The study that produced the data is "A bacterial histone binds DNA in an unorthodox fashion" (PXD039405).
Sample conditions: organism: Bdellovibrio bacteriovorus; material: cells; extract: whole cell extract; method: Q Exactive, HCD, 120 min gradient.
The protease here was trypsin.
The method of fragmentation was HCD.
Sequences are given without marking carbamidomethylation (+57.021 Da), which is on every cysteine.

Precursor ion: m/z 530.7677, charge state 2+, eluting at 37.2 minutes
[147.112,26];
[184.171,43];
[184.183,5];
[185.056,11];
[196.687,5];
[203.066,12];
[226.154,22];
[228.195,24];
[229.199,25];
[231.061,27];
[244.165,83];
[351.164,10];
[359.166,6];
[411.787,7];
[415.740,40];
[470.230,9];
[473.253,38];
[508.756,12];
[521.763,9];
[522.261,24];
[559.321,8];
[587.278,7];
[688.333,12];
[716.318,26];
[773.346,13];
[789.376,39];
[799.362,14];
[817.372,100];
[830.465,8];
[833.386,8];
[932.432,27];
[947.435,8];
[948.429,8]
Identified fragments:
- 147.11: y1
- 244.17: y2
- 830.47: y7
- 415.74: y7++
- 473.25: y8++
- 231.06: b2
- 587.28: b5
- 716.32: b6
- 817.37: b7
- 226.15: y2-H2O
- 799.36: b7-H2O
- 203.07: a2
- 789.38: a7
- 521.76: parent-H2O++
Match: DDSLRETPK
P(correct): 0.99
Mods: none
Molecular formula: C43H73N13O18
Error: +1.1 ppm
Protein: GTP cyclohydrolase 1 (folE, A0A1Z3N728)
Residues: 77-85
Measured neutral mass: 1059.521 Da
Residues whose order the peaks leave open: S3-R5